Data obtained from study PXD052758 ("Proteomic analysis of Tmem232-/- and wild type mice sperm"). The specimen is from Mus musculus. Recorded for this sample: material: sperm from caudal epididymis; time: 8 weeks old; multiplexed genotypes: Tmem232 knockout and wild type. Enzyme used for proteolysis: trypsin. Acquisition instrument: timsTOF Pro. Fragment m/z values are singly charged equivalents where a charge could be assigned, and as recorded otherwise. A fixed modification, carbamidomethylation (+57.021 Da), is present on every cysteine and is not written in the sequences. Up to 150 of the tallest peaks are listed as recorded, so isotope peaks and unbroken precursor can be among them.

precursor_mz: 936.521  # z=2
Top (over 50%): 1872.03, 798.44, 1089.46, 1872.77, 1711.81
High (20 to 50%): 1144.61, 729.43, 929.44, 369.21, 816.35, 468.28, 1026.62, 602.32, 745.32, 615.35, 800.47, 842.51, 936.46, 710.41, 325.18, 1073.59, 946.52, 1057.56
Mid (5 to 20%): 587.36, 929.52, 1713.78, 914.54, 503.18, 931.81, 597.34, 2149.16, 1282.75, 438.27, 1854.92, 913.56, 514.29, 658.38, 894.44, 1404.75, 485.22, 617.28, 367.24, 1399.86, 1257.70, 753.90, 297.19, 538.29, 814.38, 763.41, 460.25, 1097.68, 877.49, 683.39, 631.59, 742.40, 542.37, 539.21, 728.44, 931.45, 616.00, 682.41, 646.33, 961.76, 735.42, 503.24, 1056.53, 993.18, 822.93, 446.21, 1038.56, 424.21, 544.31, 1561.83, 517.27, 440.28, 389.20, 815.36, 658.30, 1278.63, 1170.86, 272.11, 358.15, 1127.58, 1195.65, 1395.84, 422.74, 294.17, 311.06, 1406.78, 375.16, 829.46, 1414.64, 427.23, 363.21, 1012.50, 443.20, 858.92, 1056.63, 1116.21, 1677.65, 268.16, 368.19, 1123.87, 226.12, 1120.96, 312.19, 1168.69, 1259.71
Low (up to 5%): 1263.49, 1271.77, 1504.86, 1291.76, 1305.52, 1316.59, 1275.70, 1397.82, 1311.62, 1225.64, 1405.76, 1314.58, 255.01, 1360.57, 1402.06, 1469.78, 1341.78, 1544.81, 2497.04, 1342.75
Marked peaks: 1872.03 precursor, 798.44 y_7, 1144.61 y_10, 369.21 b_4, 468.28 b_5, 602.32 y_5, 615.35 b_6, 710.41 b_7-H2O, 1073.59 y_9, 1057.56 b_10-NH3, 597.34 b_6-H2O, 1404.75 y_12, 1257.70 y_11, 460.25 internal FLAQ, 877.49 y_16-NH3++, 728.44 b_7, 1056.53 y_9-NH3, 1127.58 y_10-NH3, 294.17 b_3-H2O, 312.19 b_3
Proposed sequence: TPLGVFLAQFPVAQQQK (very likely)
Modifications: none | Formula: C88H138N22O23 | Explained intensity: 29% | Organism: Mus musculus | Order not fixed by the main ion series: T1-L3, Q9-F10, P11-V12, A13-K17